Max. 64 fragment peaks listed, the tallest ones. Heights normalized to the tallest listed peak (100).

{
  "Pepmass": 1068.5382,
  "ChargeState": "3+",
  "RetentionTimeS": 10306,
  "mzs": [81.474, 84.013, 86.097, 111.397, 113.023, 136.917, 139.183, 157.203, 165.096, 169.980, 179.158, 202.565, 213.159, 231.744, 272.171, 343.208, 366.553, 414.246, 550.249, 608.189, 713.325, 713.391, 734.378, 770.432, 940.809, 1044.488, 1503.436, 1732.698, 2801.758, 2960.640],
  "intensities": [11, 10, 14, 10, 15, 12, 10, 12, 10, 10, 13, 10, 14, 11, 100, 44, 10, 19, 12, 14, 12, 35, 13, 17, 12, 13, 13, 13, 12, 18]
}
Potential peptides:
1. VIVTEIDPINALQAAMAGYEVTTMEEAAPR [0.60]
Precursor neutral mass: 3202.593 Da
Peak identities:
- 86.097: immonium L/I
- 213.159: b2
- 272.171: y2
- 343.208: y3
- 414.246: y4
- 770.432: b7

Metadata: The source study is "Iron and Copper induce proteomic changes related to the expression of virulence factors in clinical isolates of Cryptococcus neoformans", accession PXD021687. Species sampled: Cryptococcus neoformans VNI. Sample conditions: strain: clinical isolate 2807 (VNI); material: cytoplasmic protein extract of yeast cells; medium: minimal medium. Proteolysis: trypsin. Instrument = Q Exactive HF.